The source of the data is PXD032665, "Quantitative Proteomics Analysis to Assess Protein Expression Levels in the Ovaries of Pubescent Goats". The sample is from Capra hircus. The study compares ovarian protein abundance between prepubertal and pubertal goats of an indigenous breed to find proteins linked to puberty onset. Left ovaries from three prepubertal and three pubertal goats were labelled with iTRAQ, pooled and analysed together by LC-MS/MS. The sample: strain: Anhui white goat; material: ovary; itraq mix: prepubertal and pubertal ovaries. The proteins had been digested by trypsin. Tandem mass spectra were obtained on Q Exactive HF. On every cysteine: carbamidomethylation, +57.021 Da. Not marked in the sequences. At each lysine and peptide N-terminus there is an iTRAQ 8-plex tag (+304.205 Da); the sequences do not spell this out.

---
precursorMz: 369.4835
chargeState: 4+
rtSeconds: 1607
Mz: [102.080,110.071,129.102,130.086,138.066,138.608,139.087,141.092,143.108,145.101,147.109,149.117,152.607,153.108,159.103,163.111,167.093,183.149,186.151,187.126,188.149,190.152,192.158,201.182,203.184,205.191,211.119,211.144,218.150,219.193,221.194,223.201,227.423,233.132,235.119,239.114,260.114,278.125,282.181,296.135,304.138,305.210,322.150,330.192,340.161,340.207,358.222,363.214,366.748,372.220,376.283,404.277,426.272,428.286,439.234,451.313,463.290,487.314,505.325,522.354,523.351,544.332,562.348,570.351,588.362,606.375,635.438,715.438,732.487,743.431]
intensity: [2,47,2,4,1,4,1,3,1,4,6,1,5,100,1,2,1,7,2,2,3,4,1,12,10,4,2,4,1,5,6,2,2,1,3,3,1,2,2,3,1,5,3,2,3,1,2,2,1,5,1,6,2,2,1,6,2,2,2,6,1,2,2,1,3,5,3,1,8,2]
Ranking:
* VTTHPLAK [very strong, 99%]
Molecular formula: C53[13C]14H115N17[15N]2O17 | Theoretical neutral mass: 1473.9129 Da | Explained intensity: 32% | Backbone bonds with an ion: 7 of 7 | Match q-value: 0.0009 | Stretches of unproven order: none
Matched peaks: y(1) at 451.313; y(2) at 522.354; y(3) at 635.438; y(4) at 732.487; y(4)^2 at 366.748; b(1) at 404.277; b(2) at 505.325; b(3) at 606.375; b(4) at 743.431; b(4)^2 at 372.220; b(2)-H2O at 487.314; b(3)-H2O at 588.362; b(4)-H2O^2 at 363.214; a(1) at 376.283; a(4) at 715.438; internal PLA at 282.181; internal TTH-H2O at 322.150; internal TTH at 340.161; imm H at 110.071; intact tag at 305.210